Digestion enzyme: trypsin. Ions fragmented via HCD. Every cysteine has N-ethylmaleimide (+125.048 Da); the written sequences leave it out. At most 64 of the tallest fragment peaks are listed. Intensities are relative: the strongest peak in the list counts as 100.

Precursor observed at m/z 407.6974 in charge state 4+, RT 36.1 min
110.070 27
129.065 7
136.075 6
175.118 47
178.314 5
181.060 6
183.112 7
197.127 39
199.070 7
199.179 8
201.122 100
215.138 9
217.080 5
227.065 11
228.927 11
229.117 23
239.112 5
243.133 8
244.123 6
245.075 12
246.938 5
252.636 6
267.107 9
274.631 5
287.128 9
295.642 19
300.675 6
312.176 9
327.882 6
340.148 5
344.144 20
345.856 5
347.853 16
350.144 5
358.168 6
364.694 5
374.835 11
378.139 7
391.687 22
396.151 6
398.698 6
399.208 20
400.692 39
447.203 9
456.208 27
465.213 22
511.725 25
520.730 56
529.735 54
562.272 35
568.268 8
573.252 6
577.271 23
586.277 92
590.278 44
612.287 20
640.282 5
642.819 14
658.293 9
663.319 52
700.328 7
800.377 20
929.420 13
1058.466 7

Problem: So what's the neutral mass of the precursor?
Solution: From (m/z − 1.00728) × 4 we get 1626.760 Da.

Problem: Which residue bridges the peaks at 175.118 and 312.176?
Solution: The gap is 137.058, which matches histidine (H), residue mass 137.059.

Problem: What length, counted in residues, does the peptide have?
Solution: It contains 13 residues.

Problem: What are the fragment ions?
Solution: 175.118: y1 +R; 312.176: y2 +H; 399.208: y3 +S; 562.272: y4 +Y; 663.319: y5 +T; 800.377: y6 +H; 400.692: y6++; 929.420: y7 +E; 465.213: y7++; 1058.466: y8 +E; 529.735: y8++; 586.277: y9++ +L; 642.819: y10++ +L; 700.328: y11++ +D; 229.117: b2 +VE; 344.144: b3 +D; 391.687: y6-H2O++; 456.208: y7-H2O++; 520.730: y8-H2O++; 577.271: y9-H2O++; 201.122: a2; 215.138: internal LE-CO; 217.080: internal ED-CO; 227.065: internal ED-H2O; 239.112: internal HT; 243.133: internal LE; 245.075: internal ED; 267.107: internal EH; 378.139: internal EEH-H2O; 396.151: internal EEH; 110.070: imm. H; 136.075: imm. Y

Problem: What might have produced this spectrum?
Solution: VEDLLEEHTYSHR
Estimated probability: 99%

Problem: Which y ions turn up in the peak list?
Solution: y1, y2, y3, y4, y5, y6, y7, y8, y9, y10 and y11.

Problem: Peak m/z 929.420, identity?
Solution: m/z 929.420 is y7: the last 7 residues (EHTYSHR), charge 1+.

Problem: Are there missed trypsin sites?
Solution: Zero missed sites.